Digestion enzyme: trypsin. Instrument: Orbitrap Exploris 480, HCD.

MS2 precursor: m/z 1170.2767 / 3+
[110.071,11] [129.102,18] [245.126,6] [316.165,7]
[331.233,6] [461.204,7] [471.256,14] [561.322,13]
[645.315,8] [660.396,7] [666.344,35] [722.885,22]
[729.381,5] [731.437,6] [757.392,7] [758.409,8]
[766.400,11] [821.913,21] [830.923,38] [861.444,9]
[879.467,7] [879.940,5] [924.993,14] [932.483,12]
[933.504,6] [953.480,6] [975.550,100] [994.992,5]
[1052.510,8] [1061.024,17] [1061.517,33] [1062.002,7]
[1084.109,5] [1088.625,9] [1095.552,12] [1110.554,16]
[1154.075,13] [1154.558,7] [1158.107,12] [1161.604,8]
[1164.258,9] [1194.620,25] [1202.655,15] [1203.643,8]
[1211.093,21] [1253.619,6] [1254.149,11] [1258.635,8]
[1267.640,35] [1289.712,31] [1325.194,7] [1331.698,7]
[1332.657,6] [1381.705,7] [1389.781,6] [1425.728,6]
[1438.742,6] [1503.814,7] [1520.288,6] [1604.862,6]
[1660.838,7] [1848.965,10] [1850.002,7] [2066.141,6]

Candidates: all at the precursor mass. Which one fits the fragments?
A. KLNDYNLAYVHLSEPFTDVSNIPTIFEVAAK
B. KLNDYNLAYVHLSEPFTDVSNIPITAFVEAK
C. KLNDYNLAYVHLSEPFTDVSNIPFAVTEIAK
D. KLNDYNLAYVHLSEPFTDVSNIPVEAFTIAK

KLNDYNLAYVHLSEPFTDVSNIPFAVTEIAK, option C. The counts of b and y ions that match are 25 for A, 25 for B, 28 for C and 26 for D.

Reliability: very strong
Identified fragments: 110.071 Imm-H, 129.102 y1-H2O, 316.165 PFA internal, 331.233 y3, 461.204 SEPF internal, 471.256 b4, 561.322 y5, 660.396 y6, 666.344 b11++, 722.885 b12++, 731.437 y7, 757.392 b13-H2O++, 766.400 b13++, 821.913 b14-H2O++, 830.923 b14++, 861.444 b7, 924.993 y17++, 932.483 b8, 975.550 y9, 994.992 b17-NH3++, 1052.510 b18-NH3++, 1061.024 b18++, 1061.517 b18++ 13C, 1088.625 y10, 1095.552 b9, 1110.554 b19++, 1154.075 b20++, 1158.107 y21++, 1164.258 precursor-H2O+++, 1194.620 b10, 1211.093 b21++, 1258.635 b22-H2O++, 1267.640 b22++, 1289.712 y12, 1331.698 b11, 1503.814 y14, 1604.862 y15, 1660.838 b14, 1848.965 y17